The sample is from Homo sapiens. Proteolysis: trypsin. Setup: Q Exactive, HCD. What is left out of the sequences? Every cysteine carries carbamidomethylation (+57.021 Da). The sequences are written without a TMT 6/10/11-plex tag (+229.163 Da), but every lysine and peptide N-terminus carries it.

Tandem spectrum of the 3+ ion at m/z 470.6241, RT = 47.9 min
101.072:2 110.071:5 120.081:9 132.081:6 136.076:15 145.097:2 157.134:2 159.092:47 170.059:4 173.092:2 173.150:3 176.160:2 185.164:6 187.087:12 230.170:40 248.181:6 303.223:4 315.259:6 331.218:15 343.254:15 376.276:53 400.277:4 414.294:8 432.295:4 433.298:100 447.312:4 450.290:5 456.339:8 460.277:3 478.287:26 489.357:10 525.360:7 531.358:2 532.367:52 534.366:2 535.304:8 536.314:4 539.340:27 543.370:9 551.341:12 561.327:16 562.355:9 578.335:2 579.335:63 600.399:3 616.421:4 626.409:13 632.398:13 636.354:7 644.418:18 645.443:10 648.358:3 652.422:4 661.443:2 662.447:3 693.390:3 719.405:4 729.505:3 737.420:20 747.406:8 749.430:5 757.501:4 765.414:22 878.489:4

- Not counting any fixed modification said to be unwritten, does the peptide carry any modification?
  Nope.

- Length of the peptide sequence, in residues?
  Length: 8 residues.

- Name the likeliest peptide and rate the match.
  1. TFTWLVGK (very strong, 99%)

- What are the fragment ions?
  376.276 -> y1 | 433.298 -> y2 | 532.367 -> y3 | 331.218 -> b1 | 478.287 -> b2 | 579.335 -> b3 | 765.414 -> b4 | 460.277 -> b2-H2O | 561.327 -> b3-H2O | 747.406 -> b4-H2O | 303.223 -> a1 | 450.290 -> a2 | 551.341 -> a3 | 737.420 -> a4 | 120.081 -> imm(F) | 159.092 -> imm(W) | 230.170 -> cleaved tag

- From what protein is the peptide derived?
  Unconventional myosin-Ic (MYO1C, O00159), residues 389 to 396.

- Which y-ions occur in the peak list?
  y1, y2 and y3.